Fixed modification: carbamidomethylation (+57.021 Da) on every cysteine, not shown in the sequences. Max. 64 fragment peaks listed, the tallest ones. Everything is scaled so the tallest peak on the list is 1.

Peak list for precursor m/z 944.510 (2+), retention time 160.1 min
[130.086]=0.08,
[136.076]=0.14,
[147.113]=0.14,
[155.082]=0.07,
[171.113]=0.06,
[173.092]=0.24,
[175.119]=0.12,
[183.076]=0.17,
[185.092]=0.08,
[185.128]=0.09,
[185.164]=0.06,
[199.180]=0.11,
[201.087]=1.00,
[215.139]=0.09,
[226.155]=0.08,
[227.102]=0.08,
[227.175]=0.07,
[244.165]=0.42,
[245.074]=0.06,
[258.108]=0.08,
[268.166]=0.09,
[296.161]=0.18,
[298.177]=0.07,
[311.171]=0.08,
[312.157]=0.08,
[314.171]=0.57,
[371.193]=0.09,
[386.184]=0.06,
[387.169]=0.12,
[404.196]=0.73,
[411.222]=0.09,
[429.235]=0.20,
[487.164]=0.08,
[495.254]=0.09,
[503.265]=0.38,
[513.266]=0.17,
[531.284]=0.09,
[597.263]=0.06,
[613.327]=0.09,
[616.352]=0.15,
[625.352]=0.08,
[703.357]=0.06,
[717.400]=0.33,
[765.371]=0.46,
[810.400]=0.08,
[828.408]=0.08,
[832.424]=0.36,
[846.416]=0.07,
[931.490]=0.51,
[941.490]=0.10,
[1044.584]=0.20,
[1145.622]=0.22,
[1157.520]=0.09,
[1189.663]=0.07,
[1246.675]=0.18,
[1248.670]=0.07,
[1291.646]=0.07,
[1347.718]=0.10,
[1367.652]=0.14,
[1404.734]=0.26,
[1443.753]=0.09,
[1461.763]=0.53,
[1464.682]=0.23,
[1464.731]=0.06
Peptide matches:
  EALLGGTTTIVDTIVCPK | 99%
Mods: only the fixed ones
Chemical formula: C82H142N20O28S
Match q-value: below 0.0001
Neutral mass: 1887.005 Da
Order not fixed by the main ion series: E1-A2
Assigned peaks:
b2 201.087
y3 404.196
b3 314.171
y14 1461.763
y8 931.490
y2 244.165
y4 503.265
y7 832.424
y6 717.400
y13 1404.734
a2 173.092
y10 1145.622
y9 1044.584
TIVD internal 429.235
y11 1246.675
b3-H2O 296.161
b2-H2O 183.076
y5 616.352
y1 147.113
y3-NH3 387.169
LL-CO internal 199.180
y12 1347.718
y14-H2O 1443.753
TI internal 215.139
AL internal 185.128
y2-H2O 226.155
y1-NH3 130.086
LL internal 227.175
y3-H2O 386.184
LG internal 171.113

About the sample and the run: Sample organism: Schistosoma mansoni. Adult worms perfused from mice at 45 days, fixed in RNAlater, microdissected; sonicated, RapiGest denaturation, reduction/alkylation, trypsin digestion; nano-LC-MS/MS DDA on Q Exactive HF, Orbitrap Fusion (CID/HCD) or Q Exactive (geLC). The sample: material: male head; time: adult, 45 days after mouse infection; sex: male. Protease used: trypsin.